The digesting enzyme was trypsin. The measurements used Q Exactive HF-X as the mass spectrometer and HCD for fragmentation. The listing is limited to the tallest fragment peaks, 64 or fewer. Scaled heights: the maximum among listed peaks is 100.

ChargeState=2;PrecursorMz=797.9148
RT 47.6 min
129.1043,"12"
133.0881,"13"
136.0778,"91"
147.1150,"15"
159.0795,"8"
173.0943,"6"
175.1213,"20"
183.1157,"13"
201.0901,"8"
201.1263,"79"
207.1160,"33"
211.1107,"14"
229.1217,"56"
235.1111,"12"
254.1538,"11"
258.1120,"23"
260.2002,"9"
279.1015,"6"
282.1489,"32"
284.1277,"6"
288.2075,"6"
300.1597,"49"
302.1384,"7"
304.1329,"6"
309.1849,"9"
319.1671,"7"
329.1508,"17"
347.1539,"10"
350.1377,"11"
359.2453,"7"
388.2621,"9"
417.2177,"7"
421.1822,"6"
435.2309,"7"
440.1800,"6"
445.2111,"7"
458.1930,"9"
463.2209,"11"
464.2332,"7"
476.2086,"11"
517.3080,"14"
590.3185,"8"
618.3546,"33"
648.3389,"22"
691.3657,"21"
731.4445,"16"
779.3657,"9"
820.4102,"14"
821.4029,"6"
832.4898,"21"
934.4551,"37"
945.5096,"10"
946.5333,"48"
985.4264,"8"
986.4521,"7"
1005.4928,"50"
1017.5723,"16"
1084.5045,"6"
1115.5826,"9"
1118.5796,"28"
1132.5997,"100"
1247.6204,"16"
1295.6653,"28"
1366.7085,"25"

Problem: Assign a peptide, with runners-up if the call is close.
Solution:
1. EVAYN[+0.9840]ANTLTEQLK | 99%

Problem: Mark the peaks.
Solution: y10+ = 1132.60; imm(Y) = 136.08; a2+ = 201.13; b2+ = 229.12; b3+ = 300.16; y8+ = 946.53; internal AY-CO = 207.12; y5+ = 618.35; b3-H2O+ = 282.15; y11+ = 1295.67; y12+ = 1366.71; internal EQ = 258.11; y11++ = 648.34; y7+ = 832.49; y9+ = 1017.57; y6+ = 731.44; y1+ = 147.12; y4+ = 517.31; b2-H2O+ = 211.11; internal AY = 235.11; y1-H2O+ = 129.10; internal AYN[+0.9840] = 350.14; b4+ = 463.22; y2+ = 260.20; y3+ = 388.26; y10-NH3+ = 1115.58; a4+ = 435.23; b4-H2O+ = 445.21; internal YN[+0.9840] = 279.10

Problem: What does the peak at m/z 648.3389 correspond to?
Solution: m/z 648.3389 corresponds to y11++, i.e. the last 11 residues (YNANTLTEQLK), charge 2+.

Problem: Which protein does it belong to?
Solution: YtxH domain-containing protein (CNY62_03310, A0A1D2LPN1, Brochothrix thermosphacta), residues 49 to 62; it is shared, with other genes numbering 1.